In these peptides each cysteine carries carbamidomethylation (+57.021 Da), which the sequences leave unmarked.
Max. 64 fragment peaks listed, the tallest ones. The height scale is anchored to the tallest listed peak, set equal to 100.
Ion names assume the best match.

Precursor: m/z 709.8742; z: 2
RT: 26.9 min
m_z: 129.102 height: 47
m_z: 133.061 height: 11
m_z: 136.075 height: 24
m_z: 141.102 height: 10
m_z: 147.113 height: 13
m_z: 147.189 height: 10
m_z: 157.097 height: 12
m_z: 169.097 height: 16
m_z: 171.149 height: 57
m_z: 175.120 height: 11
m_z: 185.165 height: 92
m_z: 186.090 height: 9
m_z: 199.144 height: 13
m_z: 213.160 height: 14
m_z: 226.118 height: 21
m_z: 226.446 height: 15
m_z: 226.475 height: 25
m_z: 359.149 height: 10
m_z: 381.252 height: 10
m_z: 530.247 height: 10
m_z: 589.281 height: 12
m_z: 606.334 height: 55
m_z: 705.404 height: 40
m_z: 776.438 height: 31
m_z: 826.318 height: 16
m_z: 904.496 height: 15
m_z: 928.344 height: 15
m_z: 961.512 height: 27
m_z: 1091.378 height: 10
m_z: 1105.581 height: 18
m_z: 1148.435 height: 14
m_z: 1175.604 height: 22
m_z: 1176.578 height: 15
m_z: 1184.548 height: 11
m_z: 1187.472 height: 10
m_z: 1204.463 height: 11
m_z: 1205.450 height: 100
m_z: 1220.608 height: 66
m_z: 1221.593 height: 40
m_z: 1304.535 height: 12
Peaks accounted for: y13 = 1220.608; a2 = 171.149; y6 = 606.334; y7 = 705.404; y8 = 776.438; y10 = 961.512; y12 = 1105.581; y9 = 904.496; b2 = 199.144; y1 = 175.120
Best hit: VVDGSGQAVGGAFVR, secure, 99%
PTMs: none
Molecular formula: C61H99N19O20
Calculated mass: 1417.7314 Da
Error: +1.7 ppm
Neutral mass: 1417.734 Da

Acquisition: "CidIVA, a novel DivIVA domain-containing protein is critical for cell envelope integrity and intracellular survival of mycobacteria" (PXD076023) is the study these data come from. Conditions of this sample: organism: Mycobacterium smegmatis; material: cell lysate immunoprecipitate; treatment: anti-FLAG pull-down; time: 12 h growth. The protease used was trypsin. Instrument: orbitrap (fragmentation by HCD).